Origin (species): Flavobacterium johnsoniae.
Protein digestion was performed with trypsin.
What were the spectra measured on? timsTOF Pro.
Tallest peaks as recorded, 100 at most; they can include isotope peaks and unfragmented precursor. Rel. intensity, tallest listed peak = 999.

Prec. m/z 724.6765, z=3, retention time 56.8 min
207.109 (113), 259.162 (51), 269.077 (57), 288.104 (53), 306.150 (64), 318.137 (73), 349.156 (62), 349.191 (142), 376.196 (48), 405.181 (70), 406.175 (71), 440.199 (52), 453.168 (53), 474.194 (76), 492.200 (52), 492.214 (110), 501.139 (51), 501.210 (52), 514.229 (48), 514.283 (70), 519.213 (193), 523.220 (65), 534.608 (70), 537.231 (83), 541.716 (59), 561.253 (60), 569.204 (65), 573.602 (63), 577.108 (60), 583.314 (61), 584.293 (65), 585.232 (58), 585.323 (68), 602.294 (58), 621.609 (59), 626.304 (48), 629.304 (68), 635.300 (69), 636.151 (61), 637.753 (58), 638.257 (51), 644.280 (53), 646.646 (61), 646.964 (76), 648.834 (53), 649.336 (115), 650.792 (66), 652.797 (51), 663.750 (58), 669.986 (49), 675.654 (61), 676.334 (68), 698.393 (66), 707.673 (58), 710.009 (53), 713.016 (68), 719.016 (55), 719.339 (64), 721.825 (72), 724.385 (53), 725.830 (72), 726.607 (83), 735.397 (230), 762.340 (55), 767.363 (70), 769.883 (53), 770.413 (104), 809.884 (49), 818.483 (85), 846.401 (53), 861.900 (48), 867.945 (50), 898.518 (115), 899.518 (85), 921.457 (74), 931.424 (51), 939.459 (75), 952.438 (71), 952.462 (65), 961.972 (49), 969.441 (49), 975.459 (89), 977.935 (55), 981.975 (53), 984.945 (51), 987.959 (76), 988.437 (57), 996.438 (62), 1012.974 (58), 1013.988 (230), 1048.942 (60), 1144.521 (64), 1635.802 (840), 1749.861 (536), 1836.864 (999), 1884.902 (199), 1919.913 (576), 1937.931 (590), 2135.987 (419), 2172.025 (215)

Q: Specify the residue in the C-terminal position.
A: K = lysine.

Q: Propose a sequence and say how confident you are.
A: {"FSTSNPQDMHESILHVMAK": "99%"}

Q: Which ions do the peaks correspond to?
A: a_2 (207.109) | y_3 (349.191) | b_4-H2O (405.181) | y_9^2 (514.283) | b_5-H2O (519.213) | b_5 (537.231) | y_5 (585.323) | b_11^2 (637.753) | b_11^2+i (638.257) | y_17^3 (646.646) | y_18^3 (675.654) | y_6 (698.393) | precursor-NH3^3 (719.016) | b_7 (762.340) | y_13^2 (769.883) | y_14-NH3^2 (809.884) | y_8 (898.518) | y_8+i (899.518) | b_17-NH3^2 (969.441) | b_17^2 (977.935) | y_18^2 (1012.974) | y_14 (1635.802) | y_15 (1749.861) | y_16 (1836.864) | y_17-H2O (1919.913) | y_17 (1937.931) | precursor (2172.025)